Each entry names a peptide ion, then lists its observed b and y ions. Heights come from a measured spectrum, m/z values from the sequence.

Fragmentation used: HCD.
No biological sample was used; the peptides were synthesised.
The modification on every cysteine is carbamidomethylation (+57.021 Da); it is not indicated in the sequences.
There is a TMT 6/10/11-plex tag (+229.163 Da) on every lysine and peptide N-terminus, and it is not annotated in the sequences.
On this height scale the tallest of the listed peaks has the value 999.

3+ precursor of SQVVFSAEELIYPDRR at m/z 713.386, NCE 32
166.114 999 y2++
175.119 130 y1
272.154 50 y4++
317.202 30 b1
331.220 210 y2
353.685 60 y5++
410.227 30 y6++
445.261 40 b2
466.769 120 y7++
531.291 90 y8++
543.300 70 y4
544.329 110 b3
595.812 20 y9++
631.330 20 y10++
643.398 180 b4
674.846 20 y11++
706.363 70 y5
748.381 30 y12++
790.466 90 b5
797.915 20 y13++
819.447 30 y6
847.449 20 y14++
877.498 50 b6
911.478 20 y15++
948.535 40 b7
982.520 50 b15++
1077.578 40 b8
1206.620 70 b9
1319.704 30 b10
1432.788 20 b11

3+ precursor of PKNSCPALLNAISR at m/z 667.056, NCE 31
175.119 198 y1
262.151 42 y2
342.744 104 b2++
375.235 31 y3
399.766 156 b3++
443.282 208 b4++
446.272 73 y4
477.790 177 y9++
523.297 999 b5++
557.805 31 y10++
560.315 146 y5
571.823 52 b6++
607.342 468 b7++
663.884 479 b8++
673.399 239 y6
720.426 250 b9++
777.447 260 b10++
786.483 198 y7
798.524 21 b3
812.966 354 b11++
857.520 114 y8
869.508 94 b12++
913.024 166 b13++
954.573 780 y9
1045.586 94 b5
1114.604 114 y10
1201.636 62 y11
1315.679 52 y12

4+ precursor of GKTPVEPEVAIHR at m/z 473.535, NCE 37
156.593 20 y2++
175.119 420 y1
213.135 20 y3++
248.653 20 y4++
287.192 190 b1
298.187 20 y5++
312.178 130 y2
322.728 60 b2++
373.252 599 b3++
411.235 80 y7++
421.779 20 b4++
425.262 170 y3
471.313 659 b5++
496.299 430 y4
535.834 999 b6++
584.361 60 b7++
595.367 290 y5
624.341 10 y11++
648.882 330 b8++
698.416 30 b9++
724.410 110 y6
733.935 10 b10++
821.463 130 y7